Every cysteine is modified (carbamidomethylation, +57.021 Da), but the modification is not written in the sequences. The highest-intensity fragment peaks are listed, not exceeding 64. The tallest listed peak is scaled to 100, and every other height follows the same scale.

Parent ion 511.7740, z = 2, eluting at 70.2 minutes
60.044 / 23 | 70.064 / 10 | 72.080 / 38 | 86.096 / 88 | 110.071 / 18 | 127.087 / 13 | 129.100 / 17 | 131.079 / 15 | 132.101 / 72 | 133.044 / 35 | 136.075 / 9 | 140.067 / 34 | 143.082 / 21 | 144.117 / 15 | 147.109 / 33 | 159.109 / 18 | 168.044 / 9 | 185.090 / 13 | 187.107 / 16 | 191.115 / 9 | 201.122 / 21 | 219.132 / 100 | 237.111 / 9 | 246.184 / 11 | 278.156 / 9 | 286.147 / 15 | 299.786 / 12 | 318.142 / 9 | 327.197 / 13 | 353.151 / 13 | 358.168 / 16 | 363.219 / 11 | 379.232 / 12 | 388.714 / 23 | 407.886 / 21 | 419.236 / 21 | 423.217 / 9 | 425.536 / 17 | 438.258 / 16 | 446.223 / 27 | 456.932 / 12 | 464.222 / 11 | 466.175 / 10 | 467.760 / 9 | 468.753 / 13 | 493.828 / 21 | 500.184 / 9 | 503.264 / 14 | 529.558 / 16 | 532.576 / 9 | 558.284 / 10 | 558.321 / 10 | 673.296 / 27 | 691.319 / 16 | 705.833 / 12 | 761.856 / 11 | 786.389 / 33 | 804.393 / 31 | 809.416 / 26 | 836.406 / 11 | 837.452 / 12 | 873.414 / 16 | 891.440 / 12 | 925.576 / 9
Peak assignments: no ion series assigned
Candidate: unidentified
Neutral mass: 1021.533 Da

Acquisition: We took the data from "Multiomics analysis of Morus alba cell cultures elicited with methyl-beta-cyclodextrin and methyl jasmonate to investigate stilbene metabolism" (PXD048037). organism=Morus alba. Conditions of this sample: material: suspension culture cells; extract: total protein, phenol extraction, tryptic digest. Enzymatic digestion was performed using trypsin. These are CID spectra acquired on 6550 iFunnel Q-TOF LC/MS.